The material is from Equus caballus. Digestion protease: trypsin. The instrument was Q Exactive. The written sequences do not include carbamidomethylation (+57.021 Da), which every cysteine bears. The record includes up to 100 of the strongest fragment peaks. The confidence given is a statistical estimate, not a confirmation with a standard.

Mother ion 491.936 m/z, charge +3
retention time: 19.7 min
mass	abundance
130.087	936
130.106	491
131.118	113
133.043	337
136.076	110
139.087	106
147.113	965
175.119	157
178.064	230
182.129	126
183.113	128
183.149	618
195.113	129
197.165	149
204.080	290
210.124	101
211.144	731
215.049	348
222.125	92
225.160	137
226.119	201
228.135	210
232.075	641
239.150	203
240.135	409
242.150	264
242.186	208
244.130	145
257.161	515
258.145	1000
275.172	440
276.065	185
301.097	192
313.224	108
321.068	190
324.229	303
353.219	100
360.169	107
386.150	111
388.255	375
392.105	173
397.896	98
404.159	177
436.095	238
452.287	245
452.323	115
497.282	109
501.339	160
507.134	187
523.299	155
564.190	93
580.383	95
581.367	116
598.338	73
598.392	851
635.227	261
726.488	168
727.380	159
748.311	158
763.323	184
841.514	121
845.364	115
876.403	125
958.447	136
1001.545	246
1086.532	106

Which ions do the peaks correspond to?
y1-NH3 130.087
immonium C(cam) 133.043
y1 147.113
b2-NH3 225.160
b2 242.186
y2-H2O 257.161
y2-NH3 258.145
y2 275.172
b3 313.224
internal PLL 324.229
internal KAC 360.169
y3 388.255
internal ACC 392.105
internal CDK 404.159
internal CCD 436.095
internal PLLQ 452.287
internal KPLL 452.323
y4 501.339
internal ACCD 507.134
internal CCDK 564.190
y5-NH3 581.367
y5 598.392
y6 726.488
b6 748.311
y7 841.514
b7 876.403
y8 1001.545

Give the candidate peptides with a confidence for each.
LKACCDKPLLQK
Estimated probability: 0.99

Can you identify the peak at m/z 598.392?
mz=598.392; ion=y5; description=the last 5 residues (PLLQK), charge 1+